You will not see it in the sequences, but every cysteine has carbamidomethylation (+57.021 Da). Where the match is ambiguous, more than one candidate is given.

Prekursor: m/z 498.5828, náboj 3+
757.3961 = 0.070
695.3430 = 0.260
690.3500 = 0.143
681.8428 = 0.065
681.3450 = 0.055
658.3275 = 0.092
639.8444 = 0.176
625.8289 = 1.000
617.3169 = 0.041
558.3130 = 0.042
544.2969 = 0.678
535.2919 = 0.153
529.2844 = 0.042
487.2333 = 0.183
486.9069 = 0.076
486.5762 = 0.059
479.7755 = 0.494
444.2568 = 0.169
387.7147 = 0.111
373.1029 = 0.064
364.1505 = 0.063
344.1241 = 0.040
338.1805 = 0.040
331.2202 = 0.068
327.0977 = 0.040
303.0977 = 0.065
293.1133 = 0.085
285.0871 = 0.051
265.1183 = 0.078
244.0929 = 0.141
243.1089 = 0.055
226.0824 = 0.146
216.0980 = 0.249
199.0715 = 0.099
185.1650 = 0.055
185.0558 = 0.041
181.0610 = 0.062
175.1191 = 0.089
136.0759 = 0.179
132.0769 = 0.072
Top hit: NQ(+0.98)YEALVETNRR
Confidence: more likely than not
Alternative assignments: N(+0.98)QYEALVETNRR [less likely]
Source protein: Keratin, type I cuticular Ha3-II (KRT33B, Q14525); Residues: 230-241; Taxon: Homo sapiens; Neutral mass: 1492.727 Da
Peak assignments under the best match:
757.3961 = 0.070 (y6-NH3)
695.3430 = 0.260 (unknown)
690.3500 = 0.143 (y11++)
681.8428 = 0.065 (y11-NH3++)
681.3450 = 0.055 (y11-H2O++)
658.3275 = 0.092 (y5-NH3)
639.8444 = 0.176 (unknown)
625.8289 = 1.000 (y10++)
617.3169 = 0.041 (y10-NH3++)
558.3130 = 0.042 (unknown)
544.2969 = 0.678 (y9++)
535.2919 = 0.153 (y9-H2O++)
529.2844 = 0.042 (y4-NH3)
487.2333 = 0.183 (unknown)
486.9069 = 0.076 (unknown)
486.5762 = 0.059 (unknown)
479.7755 = 0.494 (y8++)
444.2568 = 0.169 (y7++)
387.7147 = 0.111 (y6++)
373.1029 = 0.064 (unknown)
364.1505 = 0.063 (int(YEA))
344.1241 = 0.040 (unknown)
338.1805 = 0.040 (y5++)
331.2202 = 0.068 (y2)
327.0977 = 0.040 (unknown)
303.0977 = 0.065 (unknown)
293.1133 = 0.085 (int(Q(+0.98)Y))
285.0871 = 0.051 (unknown)
265.1183 = 0.078 (int(Q(+0.98)Y-CO))
244.0929 = 0.141 (b2)
243.1089 = 0.055 (unknown)
226.0824 = 0.146 (b2-H2O)
216.0980 = 0.249 (a2)
199.0715 = 0.099 (unknown)
185.1650 = 0.055 (unknown)
185.0558 = 0.041 (unknown)
181.0610 = 0.062 (unknown)
175.1191 = 0.089 (y1)
136.0759 = 0.179 (imm Y)
132.0769 = 0.072 (unknown)

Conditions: The sample was sourced from Homo sapiens. The protein sample was treated with trypsin for digestion. Note that the instrument was Orbitrap Fusion Lumos.